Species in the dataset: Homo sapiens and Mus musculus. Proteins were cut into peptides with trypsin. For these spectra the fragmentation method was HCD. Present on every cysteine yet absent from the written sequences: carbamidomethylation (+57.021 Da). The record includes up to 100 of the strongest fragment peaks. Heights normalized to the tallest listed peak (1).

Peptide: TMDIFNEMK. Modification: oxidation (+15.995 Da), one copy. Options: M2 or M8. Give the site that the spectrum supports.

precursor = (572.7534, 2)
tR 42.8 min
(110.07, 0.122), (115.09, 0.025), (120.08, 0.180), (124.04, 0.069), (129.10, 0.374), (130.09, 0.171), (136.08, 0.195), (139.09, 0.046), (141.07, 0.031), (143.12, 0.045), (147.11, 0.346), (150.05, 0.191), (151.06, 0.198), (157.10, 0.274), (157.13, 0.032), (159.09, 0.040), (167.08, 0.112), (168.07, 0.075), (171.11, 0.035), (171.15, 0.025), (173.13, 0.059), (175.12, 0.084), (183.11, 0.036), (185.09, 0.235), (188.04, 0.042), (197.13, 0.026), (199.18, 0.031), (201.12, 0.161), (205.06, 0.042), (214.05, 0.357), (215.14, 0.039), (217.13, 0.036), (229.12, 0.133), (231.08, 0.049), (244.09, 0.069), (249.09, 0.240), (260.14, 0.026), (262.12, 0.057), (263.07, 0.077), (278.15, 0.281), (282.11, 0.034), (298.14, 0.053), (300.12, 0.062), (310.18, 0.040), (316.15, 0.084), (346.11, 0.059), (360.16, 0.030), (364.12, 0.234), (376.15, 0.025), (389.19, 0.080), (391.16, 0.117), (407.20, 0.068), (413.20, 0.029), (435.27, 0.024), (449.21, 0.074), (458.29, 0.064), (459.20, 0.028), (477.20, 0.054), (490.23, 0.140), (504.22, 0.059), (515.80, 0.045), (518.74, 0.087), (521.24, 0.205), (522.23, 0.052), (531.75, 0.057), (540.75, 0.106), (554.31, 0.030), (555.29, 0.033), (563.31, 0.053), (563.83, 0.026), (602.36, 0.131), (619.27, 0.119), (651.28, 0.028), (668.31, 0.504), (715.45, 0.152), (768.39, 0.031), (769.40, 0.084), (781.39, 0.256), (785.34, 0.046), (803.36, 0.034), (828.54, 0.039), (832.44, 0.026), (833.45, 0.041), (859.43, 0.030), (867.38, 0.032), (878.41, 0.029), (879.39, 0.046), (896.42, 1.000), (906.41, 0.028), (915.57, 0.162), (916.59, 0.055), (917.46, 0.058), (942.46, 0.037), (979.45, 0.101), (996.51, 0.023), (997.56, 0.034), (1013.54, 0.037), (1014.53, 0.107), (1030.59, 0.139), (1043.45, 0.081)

What is seen for y2 at 278.15, y5 at 668.31 and y7 at 896.42 fits M2 and does not fit M8. TM(ox)DIFNEMK, with M2 as the site.

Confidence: almost certain
Marked peaks:
| m/z | ion |
|---|---|
| 896.42 | y7 |
| 668.31 | y5 |
| 129.10 | y1-H2O |
| 147.11 | y1 |
| 278.15 | y2 |
| 781.39 | y6 |
| 249.09 | b2 |
| 185.09 | b2-CH4SO |
| 364.12 | b3 |
| 521.24 | y4 |
| 120.08 | imm F |
| 130.09 | y1-NH3 |
| 490.23 | y8-CH4SO++ |
| 391.16 | int. FNE |
| 540.75 | prec-CH4SO++ |
| 979.45 | y8-CH4SO |
| 1043.45 | y8 |
| 389.19 | y3-H2O |
| 449.21 | a4 |
| 407.20 | y3 |
| 300.12 | b3-CH4SO |
| 504.22 | y4-NH3 |
| 346.11 | b3-H2O |
| 477.20 | b4 |
| 522.23 | y8++ |
| 231.08 | b2-H2O |
| 879.39 | y7-NH3 |
| 803.36 | b7-CH4SO |
| 413.20 | b4-CH4SO |
| 878.41 | y7-H2O |
| 651.28 | y5-NH3 |
| 260.14 | y2-H2O |